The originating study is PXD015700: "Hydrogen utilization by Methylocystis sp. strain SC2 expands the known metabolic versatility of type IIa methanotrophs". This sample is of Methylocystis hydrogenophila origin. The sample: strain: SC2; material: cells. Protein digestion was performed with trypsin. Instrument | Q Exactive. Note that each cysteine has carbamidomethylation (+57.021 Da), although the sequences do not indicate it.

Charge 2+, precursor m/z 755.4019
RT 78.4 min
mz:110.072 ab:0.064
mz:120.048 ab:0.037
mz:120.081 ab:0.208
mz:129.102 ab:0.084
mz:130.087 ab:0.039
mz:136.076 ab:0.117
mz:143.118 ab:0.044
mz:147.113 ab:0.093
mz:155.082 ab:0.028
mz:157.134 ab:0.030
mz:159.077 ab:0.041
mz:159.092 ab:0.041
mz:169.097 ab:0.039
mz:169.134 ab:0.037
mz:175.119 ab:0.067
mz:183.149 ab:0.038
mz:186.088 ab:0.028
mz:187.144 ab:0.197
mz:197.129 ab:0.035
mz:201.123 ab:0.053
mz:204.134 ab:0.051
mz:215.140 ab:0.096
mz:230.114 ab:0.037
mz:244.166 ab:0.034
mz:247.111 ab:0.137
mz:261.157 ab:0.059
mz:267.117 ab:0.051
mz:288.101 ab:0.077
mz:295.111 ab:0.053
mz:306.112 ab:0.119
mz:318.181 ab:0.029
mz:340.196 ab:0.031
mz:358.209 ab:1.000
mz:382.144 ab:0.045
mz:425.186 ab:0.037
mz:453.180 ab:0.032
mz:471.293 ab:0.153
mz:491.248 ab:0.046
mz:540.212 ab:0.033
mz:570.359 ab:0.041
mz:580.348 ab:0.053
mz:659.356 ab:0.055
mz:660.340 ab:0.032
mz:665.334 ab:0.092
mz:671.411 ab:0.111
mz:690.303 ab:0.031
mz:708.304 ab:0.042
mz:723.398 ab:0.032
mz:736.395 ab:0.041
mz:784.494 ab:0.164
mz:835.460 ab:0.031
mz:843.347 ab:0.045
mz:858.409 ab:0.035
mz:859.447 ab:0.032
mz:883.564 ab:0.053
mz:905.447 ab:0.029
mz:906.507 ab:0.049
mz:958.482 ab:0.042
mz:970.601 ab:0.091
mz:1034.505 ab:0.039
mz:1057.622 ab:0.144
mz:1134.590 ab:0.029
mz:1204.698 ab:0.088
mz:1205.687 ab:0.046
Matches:
#1 ASM[Oxidation]FSSVITVIPGGK: very high
Modifications: oxidation on M3; Error: -1.1 ppm; Intensity explained: 69%; Cleavages seen: 13 of 14; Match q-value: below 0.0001; Measured neutral mass: 1508.789 Da; Residues whose order the peaks leave open: A1-S2
Ion assignments: y1 147.113 | y2 204.134 | y3 261.157 | y4 358.209 | y5 471.293 | y6 570.359 | y7 671.411 | y8 784.494 | y9 883.564 | y10 970.601 | y11 1057.622 | y12 1204.698 | b2 159.077 | b3 306.112 | b4 453.180 | b5 540.212 | y1-18 129.102 | y1-17 130.087 | y4-18 340.196 | b3-18 288.101 | b7-18 708.304 | b11-18 1134.590 | a4 425.186 | internal PG 155.082 | internal IT-28 187.144 | internal IT-18 197.129 | internal TV 201.123 | internal IT 215.140 | internal M[Oxidation]F-28 267.117 | internal M[Oxidation]F 295.111 | internal SM[Oxidation]F 382.144 | F immonium 120.081